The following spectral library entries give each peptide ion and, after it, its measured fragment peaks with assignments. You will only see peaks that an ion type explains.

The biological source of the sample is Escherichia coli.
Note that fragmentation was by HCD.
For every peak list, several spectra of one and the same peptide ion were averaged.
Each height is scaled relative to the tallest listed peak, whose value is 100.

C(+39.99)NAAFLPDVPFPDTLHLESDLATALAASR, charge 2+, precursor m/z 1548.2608
120.081 , 3 = imm F;
175.119 , 4 = y1;
213.087 , 7 = internal PD;
301.096 , 3 = a3;
329.091 , 31 = b3;
400.129 , 100 = b4;
404.225 , 5 = y4;
519.202 , 6 = a5;
547.197 , 51 = b5;
660.280 , 12 = b6;
689.395 , 5 = y7;
873.513 , 9 = y9;
940.987 , 15 = y18^2;
1063.049 , 14 = y20^2;
1063.547 , 23 = y20^2+i;
1075.573 , 6 = y11;
1112.583 , 11 = y21^2;
1113.077 , 18 = y21^2+i;
1204.614 , 7 = y12;
1218.632 , 9 = y23^2;
1219.120 , 22 = y23^2+i;
1317.705 , 7 = y13;
1454.767 , 8 = y14
Probability correct: 0.99

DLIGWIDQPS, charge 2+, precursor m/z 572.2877
171.113 , 2 = internal IG;
185.092 , 9 = y2-H2O;
199.181 , 7 = internal LI-CO;
201.123 , 49 = a2;
203.103 , 100 = y2;
216.113 , 3 = internal GW-CO;
227.176 , 6 = internal LI;
229.118 , 44 = b2;
244.110 , 17 = internal GW;
313.151 , 6 = y3-H2O;
314.134 , 3 = y3-NH3;
331.161 , 2 = y3;
342.205 , 7 = b3;
399.225 , 11 = b4;
415.198 , 2 = internal WID;
429.162 , 4 = y4-NH3;
472.217 , 12 = internal GWID;
557.308 , 8 = a5;
585.302 , 14 = b5;
941.472 , 1 = b8
Probability correct: 0.99

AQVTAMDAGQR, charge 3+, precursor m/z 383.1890
84.045 , 17 = imm Q-NH3;
88.040 , 27 = imm D;
101.071 , 20 = imm Q;
104.053 , 100 = imm M;
129.066 , 6 = internal AG;
145.097 , 9 = internal TA-CO;
158.092 , 11 = y1-NH3;
159.076 , 19 = internal DA-CO;
173.092 , 12 = internal TA;
173.128 , 10 = internal VT-CO;
175.119 , 62 = y1;
183.076 , 18 = b2-NH3;
183.113 , 12 = internal VT-H2O;
186.087 , 7 = internal GQ;
187.071 , 7 = internal DA;
200.103 , 62 = b2;
201.123 , 10 = internal VT;
247.074 , 7 = internal MD;
286.151 , 9 = y2-NH3;
299.171 , 13 = b3;
303.177 , 13 = y2;
343.172 , 8 = y3-NH3;
360.198 , 82 = y3;
400.219 , 7 = b4;
414.208 , 6 = y4-NH3;
431.236 , 74 = y4;
453.245 , 17 = b5-H2O;
471.256 , 12 = b5;
528.252 , 12 = y5-H2O;
546.263 , 65 = y5;
677.302 , 6 = y6
Probability correct: 0.99